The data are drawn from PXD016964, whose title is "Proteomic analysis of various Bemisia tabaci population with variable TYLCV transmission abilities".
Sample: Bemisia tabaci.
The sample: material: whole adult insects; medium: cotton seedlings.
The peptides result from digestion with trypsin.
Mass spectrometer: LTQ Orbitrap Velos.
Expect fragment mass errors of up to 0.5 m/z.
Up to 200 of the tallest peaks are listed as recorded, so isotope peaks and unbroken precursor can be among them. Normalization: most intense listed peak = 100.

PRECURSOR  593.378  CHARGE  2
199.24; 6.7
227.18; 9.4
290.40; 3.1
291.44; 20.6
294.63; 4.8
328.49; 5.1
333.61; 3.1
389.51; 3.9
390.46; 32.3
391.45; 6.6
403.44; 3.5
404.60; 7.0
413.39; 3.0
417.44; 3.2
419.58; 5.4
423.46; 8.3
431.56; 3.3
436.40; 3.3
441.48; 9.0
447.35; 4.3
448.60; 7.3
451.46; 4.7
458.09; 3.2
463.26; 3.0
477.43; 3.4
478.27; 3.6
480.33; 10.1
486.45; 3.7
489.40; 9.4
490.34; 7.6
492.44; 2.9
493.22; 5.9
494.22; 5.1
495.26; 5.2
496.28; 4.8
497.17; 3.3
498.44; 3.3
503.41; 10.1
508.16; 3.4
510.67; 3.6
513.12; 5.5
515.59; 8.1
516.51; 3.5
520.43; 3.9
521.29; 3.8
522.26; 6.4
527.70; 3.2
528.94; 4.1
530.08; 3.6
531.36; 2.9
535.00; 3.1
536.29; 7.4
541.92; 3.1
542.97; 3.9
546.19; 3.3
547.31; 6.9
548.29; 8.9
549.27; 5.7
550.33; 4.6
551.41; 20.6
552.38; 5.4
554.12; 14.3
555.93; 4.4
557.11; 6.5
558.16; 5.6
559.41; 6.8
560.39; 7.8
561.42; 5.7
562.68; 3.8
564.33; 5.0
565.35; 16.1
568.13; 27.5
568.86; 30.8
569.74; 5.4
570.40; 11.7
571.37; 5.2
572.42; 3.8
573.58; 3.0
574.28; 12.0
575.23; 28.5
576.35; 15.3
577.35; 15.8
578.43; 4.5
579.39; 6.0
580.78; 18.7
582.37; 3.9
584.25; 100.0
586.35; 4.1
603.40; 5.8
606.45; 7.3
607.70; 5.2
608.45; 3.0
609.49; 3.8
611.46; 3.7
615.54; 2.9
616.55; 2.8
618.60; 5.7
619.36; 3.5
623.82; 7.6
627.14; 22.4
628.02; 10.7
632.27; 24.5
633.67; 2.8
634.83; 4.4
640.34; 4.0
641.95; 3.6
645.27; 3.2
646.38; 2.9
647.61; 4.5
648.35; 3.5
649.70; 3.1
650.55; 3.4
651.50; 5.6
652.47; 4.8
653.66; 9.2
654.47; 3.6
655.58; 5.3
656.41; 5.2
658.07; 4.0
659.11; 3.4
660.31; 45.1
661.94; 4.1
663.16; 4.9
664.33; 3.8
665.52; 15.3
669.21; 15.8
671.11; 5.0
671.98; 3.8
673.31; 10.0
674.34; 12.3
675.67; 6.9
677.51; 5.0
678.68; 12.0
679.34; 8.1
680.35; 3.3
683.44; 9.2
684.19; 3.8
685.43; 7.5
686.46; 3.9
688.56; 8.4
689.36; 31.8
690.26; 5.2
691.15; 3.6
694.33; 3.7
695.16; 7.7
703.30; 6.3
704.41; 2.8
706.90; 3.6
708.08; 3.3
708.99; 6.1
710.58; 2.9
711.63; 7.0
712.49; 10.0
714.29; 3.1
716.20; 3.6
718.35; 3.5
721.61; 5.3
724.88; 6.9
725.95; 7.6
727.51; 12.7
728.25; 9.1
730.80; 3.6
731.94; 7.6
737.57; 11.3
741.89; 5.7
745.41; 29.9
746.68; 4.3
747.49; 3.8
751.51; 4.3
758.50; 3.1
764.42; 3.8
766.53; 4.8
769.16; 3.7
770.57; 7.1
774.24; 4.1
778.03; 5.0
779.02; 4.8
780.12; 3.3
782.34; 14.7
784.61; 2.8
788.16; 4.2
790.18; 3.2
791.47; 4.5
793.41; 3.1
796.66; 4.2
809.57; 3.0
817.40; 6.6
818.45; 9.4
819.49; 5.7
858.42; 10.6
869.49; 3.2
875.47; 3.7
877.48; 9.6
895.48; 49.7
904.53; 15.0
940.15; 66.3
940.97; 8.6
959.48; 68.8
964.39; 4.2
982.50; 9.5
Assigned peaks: 632.27 is y6; 745.41 is y7; 858.42 is y8; 959.48 is y9; 480.33 is y9(2+); 227.18 is b2; 683.44 is b6; 782.34 is b7; 895.48 is b8; 982.50 is b9; 536.29 is b5-18; 764.42 is b7-18; 877.48 is b8-18; 584.25 is p-18(2+)
Peptide call: LITLIEVLSGK
Match probability: 99%
Not ruled out: n/a
Molecular formula: C55H100N12O16; Theoretical neutral mass: 1184.7380 Da; Share of listed intensity explained: 21%; Cleavages seen: 8 of 10; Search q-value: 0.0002; Source protein: Calponin-homology (CH) domain-containing protein (BEMITA_LOCUS7431, A0A9P0A801); Order not shown by the fragments: G10-K11